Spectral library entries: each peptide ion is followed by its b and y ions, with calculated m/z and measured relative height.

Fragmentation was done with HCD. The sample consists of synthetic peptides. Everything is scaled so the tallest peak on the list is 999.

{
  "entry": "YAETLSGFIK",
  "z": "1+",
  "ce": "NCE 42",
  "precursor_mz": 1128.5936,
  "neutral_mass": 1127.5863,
  "masses": [147.113, 235.108, 260.197, 364.150, 407.265, 464.287, 465.198, 551.319, 578.282, 664.403, 722.336],
  "heights": [500, 999, 699, 569, 270, 719, 440, 809, 100, 120, 150],
  "label": ["y(1)+", "b(2)+", "y(2)+", "b(3)+", "y(3)+", "y(4)+", "b(4)+", "y(5)+", "b(5)+", "y(6)+", "b(7)+"]
}

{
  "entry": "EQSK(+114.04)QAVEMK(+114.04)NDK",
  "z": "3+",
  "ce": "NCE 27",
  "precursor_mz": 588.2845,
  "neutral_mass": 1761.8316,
  "masses": [147.113, 258.108, 262.140, 358.172, 375.184, 376.183, 393.691, 439.705, 489.240, 524.758, 588.788, 618.321, 709.856, 749.361, 751.357, 753.372, 786.374, 808.870, 878.404, 977.472, 1048.509, 1176.568],
  "heights": [40, 80, 30, 20, 80, 170, 30, 50, 80, 60, 40, 220, 80, 430, 70, 430, 80, 30, 999, 230, 130, 40],
  "label": ["y(1)+", "b(2)+", "y(2)+", "b(5)++", "y(5)++", "y(3)+", "b(6)++", "y(6)++", "y(7)++", "y(8)++", "y(9)++", "y(4)+", "y(10)++", "y(5)+", "b(11)++", "y(11)++", "b(6)+", "b(12)++", "y(6)+", "y(7)+", "y(8)+", "y(9)+"]
}

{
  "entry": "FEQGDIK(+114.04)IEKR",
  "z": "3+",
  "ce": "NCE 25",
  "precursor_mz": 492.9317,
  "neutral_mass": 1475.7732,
  "masses": [175.119, 277.118, 303.214, 394.243, 405.177, 432.257, 450.785, 508.298, 536.809, 545.341, 600.838, 665.360, 787.478, 900.562, 1072.611],
  "heights": [20, 260, 30, 20, 30, 30, 110, 40, 430, 60, 999, 470, 30, 10, 10],
  "label": ["y(1)+", "b(2)+", "y(2)+", "y(5)++", "b(3)+", "y(3)+", "y(6)++", "y(7)++", "y(8)++", "y(4)+", "y(9)++", "y(10)++", "y(5)+", "y(6)+", "y(8)+"]
}

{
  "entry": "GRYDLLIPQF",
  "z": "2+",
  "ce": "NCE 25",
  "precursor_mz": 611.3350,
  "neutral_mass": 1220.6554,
  "masses": [166.086, 294.145, 391.198, 464.766, 492.220, 504.282, 605.304, 718.388, 831.472, 1056.584],
  "heights": [20, 30, 749, 10, 10, 30, 10, 110, 999, 30],
  "label": ["y(1)+", "y(2)+", "y(3)+", "b(8)++", "b(4)+", "y(4)+", "b(5)+", "b(6)+", "b(7)+", "b(9)+"]
}

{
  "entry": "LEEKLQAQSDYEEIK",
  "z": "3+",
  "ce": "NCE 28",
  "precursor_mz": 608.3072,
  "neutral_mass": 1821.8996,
  "masses": [147.113, 243.134, 260.197, 341.176, 372.177, 389.239, 406.729, 442.206, 470.759, 500.271, 506.235, 514.275, 518.282, 541.754, 571.788, 613.356, 662.325, 681.345, 717.841, 726.372, 741.414, 790.894, 796.372, 812.451, 838.904, 855.415, 883.404, 940.510, 1011.463, 1082.500, 1142.569, 1210.559, 1323.643, 1434.675],
  "heights": [100, 519, 160, 10, 50, 50, 70, 30, 70, 80, 30, 30, 80, 20, 20, 40, 10, 250, 40, 170, 110, 999, 190, 150, 30, 629, 639, 30, 120, 140, 10, 60, 60, 10],
  "label": ["y(1)+", "b(2)+", "y(2)+", "y(5)++", "b(3)+", "y(3)+", "b(7)++", "y(7)++", "b(8)++", "b(4)+", "y(8)++", "b(9)++", "y(4)+", "y(9)++", "b(10)++", "b(5)+", "y(11)++", "y(5)+", "b(12)++", "y(12)++", "b(6)+", "y(13)++", "y(6)+", "b(7)+", "b(14)++", "y(14)++", "y(7)+", "b(8)+", "y(8)+", "y(9)+", "b(10)+", "y(10)+", "y(11)+", "b(12)+"]
}